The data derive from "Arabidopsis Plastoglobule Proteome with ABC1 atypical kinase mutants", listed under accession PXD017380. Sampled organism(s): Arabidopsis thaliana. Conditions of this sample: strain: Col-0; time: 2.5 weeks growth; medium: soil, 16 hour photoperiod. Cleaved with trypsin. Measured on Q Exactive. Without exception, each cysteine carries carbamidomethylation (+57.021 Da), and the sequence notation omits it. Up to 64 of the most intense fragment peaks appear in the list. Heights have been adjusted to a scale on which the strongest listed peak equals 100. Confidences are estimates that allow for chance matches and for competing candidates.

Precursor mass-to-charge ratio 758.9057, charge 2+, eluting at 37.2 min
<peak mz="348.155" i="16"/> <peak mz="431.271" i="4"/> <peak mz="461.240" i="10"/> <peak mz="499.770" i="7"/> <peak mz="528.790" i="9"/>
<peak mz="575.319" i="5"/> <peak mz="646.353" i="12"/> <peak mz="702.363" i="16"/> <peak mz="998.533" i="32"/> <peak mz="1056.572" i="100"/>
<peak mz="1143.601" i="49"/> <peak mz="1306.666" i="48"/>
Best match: LPYSPAELAATEVR
Estimated confidence: high, 90%
Modifications: none | Precursor error: +2.3 ppm | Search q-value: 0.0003 | Neutral mass: 1515.797 Da | Order not fixed by the main ion series: P5-L8, A10-R14
What each peak is:
348.16,int(PYS)
461.24,b4
528.79,y10^2
575.32,y5
646.35,y6
702.36,y13^2
1056.57,y10
1143.60,y11
1306.67,y12